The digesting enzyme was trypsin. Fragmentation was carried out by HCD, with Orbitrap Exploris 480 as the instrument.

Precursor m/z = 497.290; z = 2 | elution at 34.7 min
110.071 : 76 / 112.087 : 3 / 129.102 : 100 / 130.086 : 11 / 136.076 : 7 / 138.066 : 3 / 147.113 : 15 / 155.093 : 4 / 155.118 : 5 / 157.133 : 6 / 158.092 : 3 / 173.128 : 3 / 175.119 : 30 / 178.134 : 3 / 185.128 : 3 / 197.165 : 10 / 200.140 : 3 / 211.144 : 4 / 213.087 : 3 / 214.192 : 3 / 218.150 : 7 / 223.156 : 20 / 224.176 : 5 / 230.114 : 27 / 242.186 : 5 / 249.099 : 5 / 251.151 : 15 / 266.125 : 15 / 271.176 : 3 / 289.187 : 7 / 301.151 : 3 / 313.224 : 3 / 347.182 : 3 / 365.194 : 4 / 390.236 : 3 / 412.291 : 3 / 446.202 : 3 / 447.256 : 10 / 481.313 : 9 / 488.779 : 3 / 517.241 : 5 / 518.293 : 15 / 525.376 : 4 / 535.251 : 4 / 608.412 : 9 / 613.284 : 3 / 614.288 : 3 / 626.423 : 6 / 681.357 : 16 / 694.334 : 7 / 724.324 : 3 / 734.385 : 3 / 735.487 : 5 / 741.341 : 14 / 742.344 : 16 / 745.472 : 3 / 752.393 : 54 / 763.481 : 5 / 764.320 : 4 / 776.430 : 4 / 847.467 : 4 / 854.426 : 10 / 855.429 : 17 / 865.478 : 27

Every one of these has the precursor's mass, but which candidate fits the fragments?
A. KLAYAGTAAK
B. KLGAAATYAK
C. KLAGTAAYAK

It is A, KLAYAGTAAK. The matched b and y ions number 13 for A, 7 for B and 9 for C.

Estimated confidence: 99%
Assigned peaks: 129.102 y1-18; 130.086 y1-17; 136.076 immonium Y; 147.113 y1; 200.140 y2-18; 214.192 a2; 218.150 y2; 224.176 b2-18; 230.114 int(AGT); 242.186 b2; 271.176 y3-18; 289.187 y3; 301.151 int(AGTA); 313.224 b3; 390.236 y4; 447.256 y5; 488.779 prec-17^2; 518.293 y6; 681.357 y7; 734.385 y8-18; 752.393 y8; 776.430 b8; 847.467 b9; 865.478 y9